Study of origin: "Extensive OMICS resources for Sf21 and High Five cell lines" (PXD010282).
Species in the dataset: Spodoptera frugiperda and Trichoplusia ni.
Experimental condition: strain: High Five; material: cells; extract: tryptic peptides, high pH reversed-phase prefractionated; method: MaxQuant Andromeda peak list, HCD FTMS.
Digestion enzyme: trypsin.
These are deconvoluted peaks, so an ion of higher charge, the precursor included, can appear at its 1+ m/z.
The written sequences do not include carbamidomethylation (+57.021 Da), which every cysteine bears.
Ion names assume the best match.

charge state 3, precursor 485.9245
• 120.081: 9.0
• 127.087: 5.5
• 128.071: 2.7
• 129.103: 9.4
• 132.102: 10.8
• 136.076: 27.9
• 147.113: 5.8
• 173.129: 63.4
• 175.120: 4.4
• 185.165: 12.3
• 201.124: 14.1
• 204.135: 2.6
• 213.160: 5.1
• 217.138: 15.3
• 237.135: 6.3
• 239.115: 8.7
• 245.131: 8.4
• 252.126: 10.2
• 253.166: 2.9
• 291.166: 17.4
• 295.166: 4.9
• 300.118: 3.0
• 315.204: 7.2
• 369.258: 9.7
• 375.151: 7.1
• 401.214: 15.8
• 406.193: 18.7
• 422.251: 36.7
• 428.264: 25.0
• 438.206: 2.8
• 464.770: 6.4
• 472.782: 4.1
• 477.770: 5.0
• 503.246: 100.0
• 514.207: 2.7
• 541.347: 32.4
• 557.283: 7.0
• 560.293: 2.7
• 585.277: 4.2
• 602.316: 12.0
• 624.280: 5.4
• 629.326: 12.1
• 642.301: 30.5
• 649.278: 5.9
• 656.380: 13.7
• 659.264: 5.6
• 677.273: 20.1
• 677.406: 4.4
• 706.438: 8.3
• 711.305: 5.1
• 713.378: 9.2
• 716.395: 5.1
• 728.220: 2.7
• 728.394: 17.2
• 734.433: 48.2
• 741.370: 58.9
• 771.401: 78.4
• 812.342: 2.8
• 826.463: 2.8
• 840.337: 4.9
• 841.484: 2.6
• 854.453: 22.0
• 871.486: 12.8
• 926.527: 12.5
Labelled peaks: y(1) 147.113 | y(2) 204.135 | y(3) 291.166 | y(4) 406.193 | y(5) 503.246 | y(5)^2 252.126 | y(6) 602.316 | y(9) 871.486 | b(2) 237.135 | b(4) 438.206 | b(5) 585.277 | b(6) 642.301 | b(7) 741.370 | b(8) 854.453 | y(1)-H2O 129.103 | a(5) 557.283 | a(7) 713.378 | a(8) 826.463 | internal PN[Deamidated]S 300.118 | imm. F 120.081
Top candidate: VHSNFGVLVPN[Deamidated]SGK (0.99)
Elemental formula: C65H102N18O20; Theoretical neutral mass: 1454.7518 Da; Precursor mass error: -0.1 ppm; Bond coverage: 11 of 13; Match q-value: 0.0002; Source protein: Protein 4.1 homolog isoform X1 (LOC113494423, A0A7E5VJS5); Organism: Trichoplusia ni; Measured neutral mass: 1454.752 Da; Stretches of unproven order: V1-H2, S3-N4